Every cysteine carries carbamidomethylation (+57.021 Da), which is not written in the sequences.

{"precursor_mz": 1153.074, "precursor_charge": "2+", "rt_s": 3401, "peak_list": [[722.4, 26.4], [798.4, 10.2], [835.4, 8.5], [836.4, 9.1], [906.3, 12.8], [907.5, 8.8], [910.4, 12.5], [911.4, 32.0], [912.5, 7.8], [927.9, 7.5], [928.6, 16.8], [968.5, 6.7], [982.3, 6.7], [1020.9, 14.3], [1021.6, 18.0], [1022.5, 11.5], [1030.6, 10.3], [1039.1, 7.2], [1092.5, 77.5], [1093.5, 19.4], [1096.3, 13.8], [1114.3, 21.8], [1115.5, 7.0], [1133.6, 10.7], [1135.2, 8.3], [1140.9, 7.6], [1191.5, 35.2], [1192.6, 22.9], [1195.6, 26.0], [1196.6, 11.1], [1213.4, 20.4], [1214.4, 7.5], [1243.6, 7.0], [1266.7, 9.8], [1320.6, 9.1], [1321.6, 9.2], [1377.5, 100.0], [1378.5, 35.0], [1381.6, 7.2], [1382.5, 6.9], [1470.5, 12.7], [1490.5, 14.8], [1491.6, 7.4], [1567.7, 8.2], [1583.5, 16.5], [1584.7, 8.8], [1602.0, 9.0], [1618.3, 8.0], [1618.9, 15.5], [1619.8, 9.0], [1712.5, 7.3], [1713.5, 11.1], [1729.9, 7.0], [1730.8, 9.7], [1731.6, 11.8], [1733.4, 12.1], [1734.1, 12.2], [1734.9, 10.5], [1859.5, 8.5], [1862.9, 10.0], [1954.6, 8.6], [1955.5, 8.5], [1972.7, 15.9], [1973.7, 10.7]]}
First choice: VENTQDQLGEVADALFEIADK, probability 90%
Chemical formula: C99H157N25O38
Theoretical neutral mass: 2304.1121 Da
Bond coverage: 13 of 20
Measured neutral mass: 2304.133 Da
Residues the ladder does not order: V1-E2, T4-Q7, A12-D13, A19-K21
Ions assigned:
y(13): 1377.5
y(10): 1092.5
y(11): 1191.5
y(13)+i: 1378.5
b(8)-NH3: 911.4
y(6): 722.4
y(11)+i: 1192.6
b(10): 1114.3
b(11): 1213.4
y(10)+i: 1093.5
b(15): 1583.5
b(18): 1972.7
y(14): 1490.5
b(10)-H2O: 1096.3
y(8): 906.3
b(14): 1470.5
b(8)-H2O: 910.4
b(16)+i: 1731.6
b(16)-NH3: 1713.5
b(18)+i: 1973.7
b(7)-NH3: 798.4
b(16): 1730.8
y(12)+i: 1321.6
y(12): 1320.6
b(18)-H2O: 1954.6
y(7): 835.4
b(18)-H2O+i: 1955.5
b(17): 1859.5
b(8)-NH3+i: 912.5
b(11)+i: 1214.4
y(14)+i: 1491.6
b(16)-H2O: 1712.5
b(13)-H2O: 1381.6
y(19)^2: 1039.1
b(10)+i: 1115.5
b(9)-NH3: 968.5
y(18)^2: 982.3

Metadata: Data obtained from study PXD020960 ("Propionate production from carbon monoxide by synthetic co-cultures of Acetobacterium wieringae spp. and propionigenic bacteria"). Species listed for the study: Acetobacterium wieringae and Anaerotignum neopropionicum DSM 3847. Experimental condition: strain: Acetobacterium wieringae strain JM + Anaerotignum neopropionicum DSM 3847; material: cell pellet; treatment: carbon monoxide with 20 mM acetate; medium: basal medium with 1 mM formate, 0.1 g/L yeast extract, 20 mM acetate, CO/N2/CO2 (50:30:20) headspace; time: day 4; extract: SDS lysate, in-gel trypsin digest; fraction: gel slice 1. Cleaved with trypsin. Instrument: LTQ Orbitrap, CID. MS2 resolution: low (0.5 m/z tolerance).